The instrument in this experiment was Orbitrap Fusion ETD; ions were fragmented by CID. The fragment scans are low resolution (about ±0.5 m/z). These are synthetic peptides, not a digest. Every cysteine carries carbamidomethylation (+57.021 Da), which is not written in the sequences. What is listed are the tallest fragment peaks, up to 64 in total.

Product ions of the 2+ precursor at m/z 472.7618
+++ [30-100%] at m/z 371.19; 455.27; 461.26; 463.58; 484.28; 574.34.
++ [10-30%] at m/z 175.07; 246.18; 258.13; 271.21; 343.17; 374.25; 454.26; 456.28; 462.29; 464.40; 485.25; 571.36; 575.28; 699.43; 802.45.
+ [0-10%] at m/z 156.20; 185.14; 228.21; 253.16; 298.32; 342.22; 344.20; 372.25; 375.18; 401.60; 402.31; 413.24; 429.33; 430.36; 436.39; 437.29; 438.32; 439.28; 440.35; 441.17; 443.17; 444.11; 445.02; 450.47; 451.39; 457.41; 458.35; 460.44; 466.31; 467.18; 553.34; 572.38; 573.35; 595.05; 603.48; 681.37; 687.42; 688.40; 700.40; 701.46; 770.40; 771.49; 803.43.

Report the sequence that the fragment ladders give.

From precursor m/z 472.7618 and charge 2+, the neutral mass comes to 943.509 Da.

y series, C-terminal residue first, counted from water plus a proton (19.018):
y1 175.07: +156.05 = R
y2 246.18: +71.11 = A
y3 374.25: +128.07 = K/Q
y4 461.26: +87.01 = S
y5 574.34: +113.08 = L/I
y6 687.42: +113.08 = L/I
y7 802.45: +115.03 = D
From the last y ion to the intact peptide (MH+): 142.07 = a mass that would fit A + A

b fragments, read from the N-terminus, starting with one proton (1.007):
b ion 258.13: +257.12 = a gap, perhaps A + W, or C(+57.02) + P, or E + K/Q, or R + T
b ion 371.19: +113.06 = L/I
b ion 484.28: +113.09 = L/I
b ion 571.36: +87.08 = S
b ion 699.43: +128.07 = K/Q
b ion 770.40: +70.97 = A
MH+ - H2O - last b ion: 156.11 = R

What the steps support is [gap 142.07]DLLS(K/Q)AR; they leave the rest open. Mass does not tell L from I, so L stands for either.

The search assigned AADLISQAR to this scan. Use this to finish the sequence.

Gap 142.07 -> AA (142.074)
The peptide's calculated mass is 943.509 Da.

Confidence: very strong, 99%
Matched peaks:
y1	175.07
y2-H2O	228.21
y2	246.18
b3	258.13
a4	343.17
b4	371.19
b4+i	372.25
y3	374.25
y3+i	375.18
y8(2+)	437.29
y4-H2O	443.17
y4	461.26
y4+i	462.29
precursor-H2O(2+)	463.58
b5-H2O	466.31
b5	484.28
b5+i	485.25
b6-H2O	553.34
b6	571.36
b6+i	572.38
y5	574.34
y5+i	575.28
b7-H2O	681.37
y6	687.42
y6+i	688.40
b7	699.43
b7+i	700.40
b8	770.40
b8+i	771.49
y7	802.45
y7+i	803.43